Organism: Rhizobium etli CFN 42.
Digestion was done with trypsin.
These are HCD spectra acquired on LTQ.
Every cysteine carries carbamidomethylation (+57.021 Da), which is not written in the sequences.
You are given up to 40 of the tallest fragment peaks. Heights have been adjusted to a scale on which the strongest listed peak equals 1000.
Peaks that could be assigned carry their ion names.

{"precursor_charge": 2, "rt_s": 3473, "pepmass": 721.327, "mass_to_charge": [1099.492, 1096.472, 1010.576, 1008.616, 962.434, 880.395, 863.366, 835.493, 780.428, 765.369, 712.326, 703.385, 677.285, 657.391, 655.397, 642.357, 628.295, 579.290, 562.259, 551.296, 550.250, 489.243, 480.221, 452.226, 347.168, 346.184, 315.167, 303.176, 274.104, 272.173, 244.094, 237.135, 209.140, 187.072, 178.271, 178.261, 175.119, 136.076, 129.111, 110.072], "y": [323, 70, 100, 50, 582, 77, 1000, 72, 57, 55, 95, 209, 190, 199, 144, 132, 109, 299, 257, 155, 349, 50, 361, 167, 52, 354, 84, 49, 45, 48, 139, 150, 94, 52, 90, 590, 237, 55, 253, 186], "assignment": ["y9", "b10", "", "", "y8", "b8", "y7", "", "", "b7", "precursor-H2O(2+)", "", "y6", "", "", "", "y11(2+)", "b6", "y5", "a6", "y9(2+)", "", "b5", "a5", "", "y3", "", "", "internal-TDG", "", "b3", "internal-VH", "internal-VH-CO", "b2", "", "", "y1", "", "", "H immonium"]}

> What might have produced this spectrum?
GEGVHVWDTDGNR
Posterior probability: 0.99

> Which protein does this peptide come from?
ornithine aminotransferase (rocD, Q2K3I7), residues 29 to 41.

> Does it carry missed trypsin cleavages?
Count: 0.

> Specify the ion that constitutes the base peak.
Peak at m/z 863.366, assigned y7: the last 7 residues (WDTDGNR), charge 1+.